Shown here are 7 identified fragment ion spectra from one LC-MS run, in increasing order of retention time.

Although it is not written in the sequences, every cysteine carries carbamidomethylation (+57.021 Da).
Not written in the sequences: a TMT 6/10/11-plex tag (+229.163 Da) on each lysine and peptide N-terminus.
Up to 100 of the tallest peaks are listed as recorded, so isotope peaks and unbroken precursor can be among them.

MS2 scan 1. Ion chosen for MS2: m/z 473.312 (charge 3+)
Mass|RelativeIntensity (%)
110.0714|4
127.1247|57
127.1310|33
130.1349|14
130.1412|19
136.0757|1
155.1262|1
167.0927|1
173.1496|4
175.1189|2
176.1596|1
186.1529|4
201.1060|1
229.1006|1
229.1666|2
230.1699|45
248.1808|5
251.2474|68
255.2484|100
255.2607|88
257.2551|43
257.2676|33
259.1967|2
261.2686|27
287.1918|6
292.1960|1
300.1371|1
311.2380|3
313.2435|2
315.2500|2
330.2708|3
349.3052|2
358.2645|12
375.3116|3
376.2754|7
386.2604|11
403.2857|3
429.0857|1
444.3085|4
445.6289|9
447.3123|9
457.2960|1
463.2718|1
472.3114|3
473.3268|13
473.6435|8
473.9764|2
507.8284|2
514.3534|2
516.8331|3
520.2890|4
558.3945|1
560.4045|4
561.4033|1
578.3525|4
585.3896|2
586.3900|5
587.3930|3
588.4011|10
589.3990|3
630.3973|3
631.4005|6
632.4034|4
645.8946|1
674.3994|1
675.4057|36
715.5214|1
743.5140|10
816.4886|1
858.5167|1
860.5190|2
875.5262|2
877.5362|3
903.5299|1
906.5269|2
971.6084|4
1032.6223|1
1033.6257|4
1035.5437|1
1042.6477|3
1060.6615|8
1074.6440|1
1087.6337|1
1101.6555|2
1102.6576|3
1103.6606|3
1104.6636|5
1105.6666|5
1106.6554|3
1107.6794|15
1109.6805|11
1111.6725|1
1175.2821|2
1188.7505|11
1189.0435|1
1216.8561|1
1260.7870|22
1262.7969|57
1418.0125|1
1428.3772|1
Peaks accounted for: 127.1247 [reporter ion], 127.1310 [reporter ion], 130.1349 [reporter ion], 130.1412 [reporter ion], 230.1699 [tag ion], 259.1967 [a1+], 287.1918 [b1+], 358.2645 [a2+], 376.2754 [y1+], 386.2604 [b2+], 447.3123 [y2+], 516.8331 [y5++], 578.3525 [y3+], 675.4057 [y4+], 715.5214 [a3+], 743.5140 [b3+], 971.6084 [b5+], 1042.6477 [b6+]
Peptide call: GVKPMAK, 90%
Formula: C56[13C]12H119N12[15N]3O14S | Neutral mass: 1416.914 Da

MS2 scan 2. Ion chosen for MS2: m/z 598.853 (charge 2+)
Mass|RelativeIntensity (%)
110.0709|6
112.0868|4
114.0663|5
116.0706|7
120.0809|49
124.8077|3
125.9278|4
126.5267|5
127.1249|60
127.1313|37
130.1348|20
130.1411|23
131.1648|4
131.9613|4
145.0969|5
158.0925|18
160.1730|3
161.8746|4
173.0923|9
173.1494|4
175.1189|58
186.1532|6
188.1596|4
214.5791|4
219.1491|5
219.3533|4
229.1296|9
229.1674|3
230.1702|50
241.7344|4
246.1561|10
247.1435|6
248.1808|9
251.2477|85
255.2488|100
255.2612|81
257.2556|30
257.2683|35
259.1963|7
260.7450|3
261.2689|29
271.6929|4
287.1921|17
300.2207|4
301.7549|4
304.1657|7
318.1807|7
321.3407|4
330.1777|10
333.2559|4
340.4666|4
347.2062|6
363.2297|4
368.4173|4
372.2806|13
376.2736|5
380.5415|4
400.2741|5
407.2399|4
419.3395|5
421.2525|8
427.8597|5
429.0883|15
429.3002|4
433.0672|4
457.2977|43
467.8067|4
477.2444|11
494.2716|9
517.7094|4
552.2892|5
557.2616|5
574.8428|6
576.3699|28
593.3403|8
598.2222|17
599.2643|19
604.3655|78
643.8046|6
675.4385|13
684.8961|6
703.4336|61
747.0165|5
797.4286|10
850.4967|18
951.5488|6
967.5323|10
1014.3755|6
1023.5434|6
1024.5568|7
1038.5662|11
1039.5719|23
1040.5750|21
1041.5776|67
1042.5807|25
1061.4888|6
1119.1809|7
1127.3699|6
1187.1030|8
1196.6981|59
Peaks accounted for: 112.0868 [immonium R-NH3], 120.0809 [immonium F], 127.1249 [reporter ion], 127.1313 [reporter ion], 130.1348 [reporter ion], 130.1411 [reporter ion], 158.0925 [y1-NH3+], 175.1189 [y1+], 229.1296 [y2-NH3+], 230.1702 [tag ion], 246.1561 [y2+], 259.1963 [a1+], 287.1921 [b1+], 304.1657 [internal-GFV], 318.1807 [internal-LGF], 330.1777 [y3-NH3+], 347.2062 [y3+], 372.2806 [a2+], 400.2741 [b2+], 429.3002 [a3+], 457.2977 [b3+], 477.2444 [y4-NH3+], 494.2716 [y4+], 576.3699 [a4+], 593.3403 [y5+], 604.3655 [b4+], 675.4385 [a5+], 703.4336 [b5+], 797.4286 [y7+], 850.4967 [b6+], 951.5488 [b7+], 1196.6981 [precursor+]
Peptide call: GLGFVFTAR, 99%
Formula: C54[13C]4H90N13[15N]O13 | Neutral mass: 1195.691 Da

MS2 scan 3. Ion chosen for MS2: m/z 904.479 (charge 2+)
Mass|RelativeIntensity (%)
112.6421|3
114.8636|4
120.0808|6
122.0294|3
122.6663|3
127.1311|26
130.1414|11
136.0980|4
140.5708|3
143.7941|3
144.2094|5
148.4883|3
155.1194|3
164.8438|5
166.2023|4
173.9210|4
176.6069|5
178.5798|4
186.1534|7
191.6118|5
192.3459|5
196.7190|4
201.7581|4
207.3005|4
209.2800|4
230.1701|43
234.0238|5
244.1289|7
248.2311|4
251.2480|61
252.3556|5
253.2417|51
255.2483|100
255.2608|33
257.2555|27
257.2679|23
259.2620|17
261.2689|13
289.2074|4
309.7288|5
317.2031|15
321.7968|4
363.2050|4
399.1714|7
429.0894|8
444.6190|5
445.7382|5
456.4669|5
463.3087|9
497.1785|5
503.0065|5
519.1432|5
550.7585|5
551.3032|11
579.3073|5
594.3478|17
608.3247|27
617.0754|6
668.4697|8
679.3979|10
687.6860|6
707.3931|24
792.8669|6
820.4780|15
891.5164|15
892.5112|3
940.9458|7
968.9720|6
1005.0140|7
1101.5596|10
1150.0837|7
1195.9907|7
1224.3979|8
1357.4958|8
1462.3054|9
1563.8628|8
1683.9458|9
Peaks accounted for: 120.0808 [immonium F], 127.1311 [reporter ion], 130.1414 [reporter ion], 230.1701 [tag ion], 289.2074 [a1+], 317.2031 [b1+], 463.3087 [y2+], 551.3032 [b3+], 594.3478 [y3+], 608.3247 [b4+], 679.3979 [a5+], 707.3931 [b5+], 820.4780 [b6+], 891.5164 [b7+], 1101.5596 [y7+]
Peptide call: SFSGVLAYCMSK, 99%
Formula: C75[13C]8H132N16[15N]2O22S2 | Neutral mass: 1806.943 Da

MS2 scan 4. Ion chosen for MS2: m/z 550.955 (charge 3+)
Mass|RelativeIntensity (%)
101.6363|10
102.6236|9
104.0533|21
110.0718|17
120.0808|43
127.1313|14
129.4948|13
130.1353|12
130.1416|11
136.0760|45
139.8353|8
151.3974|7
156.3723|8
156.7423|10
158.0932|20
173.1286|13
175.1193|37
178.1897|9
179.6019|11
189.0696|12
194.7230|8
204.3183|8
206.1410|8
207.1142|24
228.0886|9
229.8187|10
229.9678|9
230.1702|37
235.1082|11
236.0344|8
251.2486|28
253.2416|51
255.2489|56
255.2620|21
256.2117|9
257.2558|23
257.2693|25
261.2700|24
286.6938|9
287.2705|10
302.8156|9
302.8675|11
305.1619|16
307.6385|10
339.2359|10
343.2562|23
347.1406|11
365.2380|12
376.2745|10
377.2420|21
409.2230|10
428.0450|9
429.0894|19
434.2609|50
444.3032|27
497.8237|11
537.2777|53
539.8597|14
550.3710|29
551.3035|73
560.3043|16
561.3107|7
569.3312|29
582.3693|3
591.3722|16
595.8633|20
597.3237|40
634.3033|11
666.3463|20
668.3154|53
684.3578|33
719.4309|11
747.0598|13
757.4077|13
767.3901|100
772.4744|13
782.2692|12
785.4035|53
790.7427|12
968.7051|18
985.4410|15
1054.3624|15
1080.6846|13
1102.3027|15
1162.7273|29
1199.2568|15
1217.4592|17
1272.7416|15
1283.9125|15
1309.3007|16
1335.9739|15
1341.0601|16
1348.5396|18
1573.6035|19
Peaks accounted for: 104.0533 [immonium M], 120.0808 [immonium F], 127.1313 [reporter ion], 130.1353 [reporter ion], 130.1416 [reporter ion], 136.0760 [immonium Y], 158.0932 [y1-NH3+], 175.1193 [y1+], 230.1702 [tag ion], 305.1619 [y2-NH3+], 347.1406 [internal-MGAS], 377.2420 [b1+], 409.2230 [y3+], 434.2609 [b2+], 537.2777 [y5+], 569.3312 [a3+], 597.3237 [b3+], 666.3463 [b4-H2O+], 668.3154 [y6+], 684.3578 [b4+], 757.4077 [a5+], 767.3901 [y7+], 785.4035 [b5+]
Peptide call: FGYSTVVMGASFR, 99%
Formula: C73[13C]4H116N17[15N]O20S | Neutral mass: 1649.843 Da

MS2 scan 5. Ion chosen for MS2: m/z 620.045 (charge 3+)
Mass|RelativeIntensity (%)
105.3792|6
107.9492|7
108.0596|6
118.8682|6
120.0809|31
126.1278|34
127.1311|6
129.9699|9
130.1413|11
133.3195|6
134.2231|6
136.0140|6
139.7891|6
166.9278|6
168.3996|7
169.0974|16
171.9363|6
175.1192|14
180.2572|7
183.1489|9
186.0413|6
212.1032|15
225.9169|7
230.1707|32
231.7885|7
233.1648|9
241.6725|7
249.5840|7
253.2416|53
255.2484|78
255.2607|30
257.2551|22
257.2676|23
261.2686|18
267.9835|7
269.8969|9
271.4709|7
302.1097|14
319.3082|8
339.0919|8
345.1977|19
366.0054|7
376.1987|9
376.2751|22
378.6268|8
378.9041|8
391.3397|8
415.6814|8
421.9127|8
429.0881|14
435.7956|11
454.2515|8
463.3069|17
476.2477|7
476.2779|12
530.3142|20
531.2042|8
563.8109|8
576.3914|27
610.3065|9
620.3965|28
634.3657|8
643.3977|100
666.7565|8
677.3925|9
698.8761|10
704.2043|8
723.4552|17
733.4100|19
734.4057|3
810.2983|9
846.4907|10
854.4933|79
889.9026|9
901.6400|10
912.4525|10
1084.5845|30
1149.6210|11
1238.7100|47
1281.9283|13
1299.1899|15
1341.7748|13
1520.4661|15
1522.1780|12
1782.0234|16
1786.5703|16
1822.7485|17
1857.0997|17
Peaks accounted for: 120.0809 [immonium F], 126.1278 [reporter ion], 127.1311 [reporter ion], 130.1413 [reporter ion], 230.1707 [tag ion], 376.2751 [y1+], 463.3069 [y2+], 530.3142 [b3+], 576.3914 [y3+], 643.3977 [b4+], 723.4552 [y4+], 854.4933 [b6+]
Peptide call: QTALPNPALFLSK, 99%
Formula: C81[13C]8H146N18[15N]2O22 | Neutral mass: 1857.113 Da

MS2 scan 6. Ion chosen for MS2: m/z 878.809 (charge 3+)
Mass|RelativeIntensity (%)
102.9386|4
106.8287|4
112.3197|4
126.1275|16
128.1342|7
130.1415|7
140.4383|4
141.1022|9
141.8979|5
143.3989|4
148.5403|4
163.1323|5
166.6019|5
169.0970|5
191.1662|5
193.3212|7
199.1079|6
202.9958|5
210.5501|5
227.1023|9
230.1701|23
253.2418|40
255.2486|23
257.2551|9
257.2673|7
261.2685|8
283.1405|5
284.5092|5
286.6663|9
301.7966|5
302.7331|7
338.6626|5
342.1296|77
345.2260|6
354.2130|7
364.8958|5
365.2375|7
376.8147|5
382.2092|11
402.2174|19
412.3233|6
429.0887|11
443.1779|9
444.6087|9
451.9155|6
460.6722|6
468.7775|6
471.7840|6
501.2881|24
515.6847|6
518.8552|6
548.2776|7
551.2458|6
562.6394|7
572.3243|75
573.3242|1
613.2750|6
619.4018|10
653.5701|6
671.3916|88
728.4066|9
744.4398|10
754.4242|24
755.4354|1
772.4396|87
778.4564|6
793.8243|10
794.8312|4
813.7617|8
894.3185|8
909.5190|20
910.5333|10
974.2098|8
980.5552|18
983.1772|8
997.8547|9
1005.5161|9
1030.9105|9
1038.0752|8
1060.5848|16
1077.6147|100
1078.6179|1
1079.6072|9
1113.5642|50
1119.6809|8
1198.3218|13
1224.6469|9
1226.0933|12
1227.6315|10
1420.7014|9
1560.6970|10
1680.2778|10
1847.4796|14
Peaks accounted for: 126.1275 [reporter ion], 128.1342 [reporter ion], 130.1415 [reporter ion], 141.1022 [internal-PA-CO], 169.0970 [internal-PA], 199.1079 [internal-TP], 227.1023 [internal-PE], 230.1701 [tag ion], 283.1405 [internal-PAGG], 342.1296 [internal-PED], 345.2260 [y3+], 382.2092 [internal-PAGGV], 402.2174 [b2+], 443.1779 [internal-TPED], 501.2881 [b3+], 572.3243 [b4+], 573.3242 [b4+ M+1], 671.3916 [b5+], 744.4398 [a6+], 754.4242 [b6-H2O+], 772.4396 [b6+], 778.4564 [y7-NH3+], 909.5190 [y9+], 980.5552 [y10+], 1060.5848 [y11-NH3+], 1077.6147 [y11+], 1078.6179 [y11+ M+1], 1113.5642 [b9+]
Peptide call: GDVAVTPEDLLSMPAGGVTLHGLR, 90%
Formula: C112[13C]4H193N30[15N]O36S | Neutral mass: 2633.405 Da

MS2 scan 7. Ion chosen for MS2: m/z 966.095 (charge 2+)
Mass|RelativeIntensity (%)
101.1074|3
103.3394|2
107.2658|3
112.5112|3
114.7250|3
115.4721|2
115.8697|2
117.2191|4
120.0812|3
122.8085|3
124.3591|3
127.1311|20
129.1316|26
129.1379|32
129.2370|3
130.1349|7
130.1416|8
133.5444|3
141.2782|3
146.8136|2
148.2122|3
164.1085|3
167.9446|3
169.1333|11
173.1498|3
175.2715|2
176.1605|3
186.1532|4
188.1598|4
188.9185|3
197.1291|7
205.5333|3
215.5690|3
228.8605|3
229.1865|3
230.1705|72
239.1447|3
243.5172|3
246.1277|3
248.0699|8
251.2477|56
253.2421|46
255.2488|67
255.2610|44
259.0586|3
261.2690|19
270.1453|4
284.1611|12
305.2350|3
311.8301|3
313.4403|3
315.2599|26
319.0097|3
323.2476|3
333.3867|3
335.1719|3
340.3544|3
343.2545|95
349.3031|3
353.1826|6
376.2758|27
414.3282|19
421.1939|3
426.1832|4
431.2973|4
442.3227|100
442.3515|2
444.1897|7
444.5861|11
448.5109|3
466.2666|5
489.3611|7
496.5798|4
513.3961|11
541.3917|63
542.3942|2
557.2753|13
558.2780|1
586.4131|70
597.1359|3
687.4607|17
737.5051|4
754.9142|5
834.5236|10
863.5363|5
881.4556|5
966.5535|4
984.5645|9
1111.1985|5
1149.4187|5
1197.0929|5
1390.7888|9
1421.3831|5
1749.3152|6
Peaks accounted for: 120.0812 [immonium F], 127.1311 [reporter ion], 129.1316 [reporter ion], 129.1379 [reporter ion], 130.1349 [reporter ion], 130.1416 [reporter ion], 169.1333 [internal-VP-CO], 197.1291 [internal-VP], 230.1705 [tag ion], 248.0699 [internal-SC], 284.1611 [internal-PVS], 315.2599 [a1+], 343.2545 [b1+], 376.2758 [y1+], 414.3282 [a2+], 421.1939 [internal-CLF], 442.3227 [b2+], 444.1897 [internal-PVSC], 489.3611 [y2+], 513.3961 [a3+], 541.3917 [b3+], 542.3942 [b3+ M+1], 557.2753 [internal-PVSCL], 558.2780 [internal-PVSCL M+1], 586.4131 [y3+], 687.4607 [y4+], 737.5051 [b5+], 834.5236 [y5+], 1390.7888 [y10+]
Peptide call: LVVPVSCLFTPLK, 99%
Formula: C86[13C]8H157N17[15N]2O21S | Neutral mass: 1930.175 Da

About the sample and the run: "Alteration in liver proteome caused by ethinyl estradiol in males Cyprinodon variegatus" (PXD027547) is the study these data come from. The origin of the sample is Cyprinodon variegatus. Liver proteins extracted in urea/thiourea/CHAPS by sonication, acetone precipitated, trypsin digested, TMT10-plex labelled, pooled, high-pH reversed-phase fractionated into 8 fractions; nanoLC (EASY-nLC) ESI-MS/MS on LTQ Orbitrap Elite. Conditions of this sample: run type: fraction series; material: liver; sex: male; TMT mix: 5 ethinyl estradiol 100 ng/L pools and 5 solvent control (DMSO) pools; time: 7 days exposure. Proteolysis was carried out with trypsin. For these measurements the instrument was LTQ Orbitrap Elite.